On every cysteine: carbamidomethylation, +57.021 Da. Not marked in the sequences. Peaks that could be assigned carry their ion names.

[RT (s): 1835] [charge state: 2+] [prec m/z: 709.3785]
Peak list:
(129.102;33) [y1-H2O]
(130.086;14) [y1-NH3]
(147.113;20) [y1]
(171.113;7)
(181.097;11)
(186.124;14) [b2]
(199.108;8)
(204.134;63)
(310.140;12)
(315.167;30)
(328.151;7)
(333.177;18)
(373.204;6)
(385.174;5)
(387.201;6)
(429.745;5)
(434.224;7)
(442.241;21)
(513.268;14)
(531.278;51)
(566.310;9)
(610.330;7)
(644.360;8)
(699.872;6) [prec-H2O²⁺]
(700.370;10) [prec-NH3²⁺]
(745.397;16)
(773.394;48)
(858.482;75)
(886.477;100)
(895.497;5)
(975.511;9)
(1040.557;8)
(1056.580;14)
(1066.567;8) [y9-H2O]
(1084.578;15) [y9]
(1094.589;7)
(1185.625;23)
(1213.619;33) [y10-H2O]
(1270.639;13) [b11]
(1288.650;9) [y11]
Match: KGFTEQELHSIK picked at isotope +1
Estimated confidence: 0.25
Lower-ranked matches: SVHAQHLIEEVR (0.15)

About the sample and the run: Peptides were generated by digestion with trypsin. Acquisition was done on Orbitrap Fusion Lumos.